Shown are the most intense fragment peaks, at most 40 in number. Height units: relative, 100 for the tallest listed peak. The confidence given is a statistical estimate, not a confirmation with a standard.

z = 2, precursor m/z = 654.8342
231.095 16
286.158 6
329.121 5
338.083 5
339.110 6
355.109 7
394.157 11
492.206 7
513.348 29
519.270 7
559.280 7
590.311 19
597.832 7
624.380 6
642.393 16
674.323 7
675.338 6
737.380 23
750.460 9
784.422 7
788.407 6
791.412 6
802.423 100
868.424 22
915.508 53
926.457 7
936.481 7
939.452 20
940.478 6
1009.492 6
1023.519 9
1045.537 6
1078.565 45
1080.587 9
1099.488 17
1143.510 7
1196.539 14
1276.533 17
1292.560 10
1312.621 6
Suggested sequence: TEYLC[+57.0215]EPLRK
Certainty: confident
Other possibilities: none found
Elemental formula: C57H93N15O18S; Calculated monoisotopic mass: 1307.6544 Da; Matched intensity: 49%; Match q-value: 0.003; Peptide ends: one end was not made by the enzyme; Residues whose order the peaks leave open: T1-E2, P7-K10
Explained peaks:
513.348  y4
642.393  y5
802.423  y6
915.508  y7
1078.565  y8
231.095  b2
394.157  b3
624.380  y5-H2O
784.422  y6-H2O

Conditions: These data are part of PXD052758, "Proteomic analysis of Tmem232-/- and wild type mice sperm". Sample source (organism): Mus musculus. The proteins underwent trypsin digestion. Acquisition was done on timsTOF Pro. Fragment m/z values are singly charged equivalents where a charge could be assigned, and as recorded otherwise.